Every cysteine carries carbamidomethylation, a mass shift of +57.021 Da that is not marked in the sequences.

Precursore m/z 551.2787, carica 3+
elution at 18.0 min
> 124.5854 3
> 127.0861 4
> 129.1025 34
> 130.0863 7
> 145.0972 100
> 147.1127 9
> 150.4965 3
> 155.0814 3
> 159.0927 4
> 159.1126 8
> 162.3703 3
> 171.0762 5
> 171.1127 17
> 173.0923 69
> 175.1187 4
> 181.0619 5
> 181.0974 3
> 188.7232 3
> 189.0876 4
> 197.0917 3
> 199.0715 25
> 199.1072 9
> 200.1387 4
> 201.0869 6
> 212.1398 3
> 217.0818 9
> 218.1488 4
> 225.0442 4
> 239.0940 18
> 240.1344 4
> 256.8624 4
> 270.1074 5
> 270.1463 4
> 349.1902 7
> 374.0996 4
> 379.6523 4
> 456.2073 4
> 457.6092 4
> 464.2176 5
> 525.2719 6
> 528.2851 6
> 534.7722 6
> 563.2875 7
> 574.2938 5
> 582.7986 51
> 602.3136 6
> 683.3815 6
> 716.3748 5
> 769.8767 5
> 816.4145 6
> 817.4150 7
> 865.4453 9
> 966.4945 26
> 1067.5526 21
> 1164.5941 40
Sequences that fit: {"TAESVPTTSSKVDMAK": "99%"}
Modifications: none
Theoretical neutral mass: 1650.8135 Da
Precursor error: +0.5 ppm
Share of listed intensity explained: 74%
Backbone bonds with an ion: 9 of 15
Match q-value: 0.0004
Species: Salmo salar
Precursor neutral mass: 1650.814 Da
Residues the ladder does not order: T1-A2, E3-V5, P6-T7, S9-K11
Identified fragments:
ion	m/z
y1	147.1127
y2	218.1488
y3	349.1902
y4	464.2176
y5	563.2875
y8	865.4453
y9	966.4945
y11	1164.5941
y11++	582.7986
b2	173.0923
y1-H2O	129.1025
y1-NH3	130.0863
y2-H2O	200.1387
y10-H2O++	525.2719
b2-H2O	155.0814
a2	145.0972
internal TS-H2O	171.0762
internal PT-CO	171.1127
internal PT-H2O	181.0974
internal TS	189.0876
internal ES-H2O	199.0715
internal PT	199.1072
internal AE	201.0869
internal ES	217.0818
internal PTTSSK	602.3136

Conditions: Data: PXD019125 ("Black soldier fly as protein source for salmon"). The biological material was derived from Salmo salar. Skin mucus soluble protein (20 µg in PBS, pH 8 with ammonium bicarbonate) digested with trypsin overnight; nanoLC (Ultimate 3000) coupled to Q Exactive LC-MS/MS; MaxQuant label-free (MaxLFQ) quantification against salmon proteome. Digestion: trypsin. Fragmentation: HCD; instrument: Q Exactive.